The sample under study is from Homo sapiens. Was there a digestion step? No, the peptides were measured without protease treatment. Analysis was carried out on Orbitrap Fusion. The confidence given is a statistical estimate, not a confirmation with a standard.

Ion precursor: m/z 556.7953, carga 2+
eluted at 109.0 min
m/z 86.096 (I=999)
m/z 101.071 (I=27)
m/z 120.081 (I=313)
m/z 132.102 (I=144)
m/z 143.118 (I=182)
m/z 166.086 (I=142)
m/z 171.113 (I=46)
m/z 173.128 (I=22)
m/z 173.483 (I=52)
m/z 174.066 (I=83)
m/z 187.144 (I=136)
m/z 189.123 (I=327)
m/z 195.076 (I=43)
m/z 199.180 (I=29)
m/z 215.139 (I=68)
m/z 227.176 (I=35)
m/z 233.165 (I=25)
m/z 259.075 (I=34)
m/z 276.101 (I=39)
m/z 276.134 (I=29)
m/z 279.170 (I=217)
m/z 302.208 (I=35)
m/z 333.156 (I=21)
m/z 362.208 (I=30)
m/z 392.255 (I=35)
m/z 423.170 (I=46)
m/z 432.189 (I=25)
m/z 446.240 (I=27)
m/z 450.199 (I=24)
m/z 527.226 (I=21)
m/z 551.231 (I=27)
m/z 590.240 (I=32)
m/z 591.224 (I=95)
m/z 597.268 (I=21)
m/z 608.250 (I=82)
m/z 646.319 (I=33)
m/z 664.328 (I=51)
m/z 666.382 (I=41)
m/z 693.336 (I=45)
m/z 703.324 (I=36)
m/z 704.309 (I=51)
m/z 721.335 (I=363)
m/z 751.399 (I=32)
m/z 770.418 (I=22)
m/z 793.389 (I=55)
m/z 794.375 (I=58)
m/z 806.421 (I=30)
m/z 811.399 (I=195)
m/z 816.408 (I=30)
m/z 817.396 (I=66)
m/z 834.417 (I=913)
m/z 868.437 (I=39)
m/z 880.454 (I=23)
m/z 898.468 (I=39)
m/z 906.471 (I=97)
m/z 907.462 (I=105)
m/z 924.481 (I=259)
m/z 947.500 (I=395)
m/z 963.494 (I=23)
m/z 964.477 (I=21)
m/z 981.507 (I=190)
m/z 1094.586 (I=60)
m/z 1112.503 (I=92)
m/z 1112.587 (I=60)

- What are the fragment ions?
  y1 +F: 166.086
y2 +L: 279.170
y3 +I: 392.255
b2 +QM(ox): 276.101
b3 +F: 423.170
b4 +Q: 551.231
b5 +G: 608.250
b6 +I: 721.335
b7 +I: 834.417
b8 +L: 947.500
b2-NH3: 259.075
b5-H2O: 590.240
b5-NH3: 591.224
b6-H2O: 703.324
b6-NH3: 704.309
b7-CH4SO: 770.418
b7-H2O: 816.408
b7-NH3: 817.396
a1: 101.071
a6: 693.336
a7: 806.421
p: 1112.587
internal-GI-CO: 143.118
internal-GI: 171.113
internal-II-CO: 199.180
internal-II: 227.176
internal-FQ: 276.134
internal-FQG: 333.156
internal-FQGI: 446.240
imm. L/I: 86.096
imm. F: 120.081

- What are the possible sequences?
  QM(ox)FQGIILF
Conf.: 99%
Also possible: none

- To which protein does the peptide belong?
  Signal peptidase complex subunit 1 (SPCS1, Q9Y6A9), residues 89 to 97.

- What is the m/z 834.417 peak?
  The signal at m/z 834.417 corresponds to b7, namely the first 7 residues (QMFQGII), charge 1+.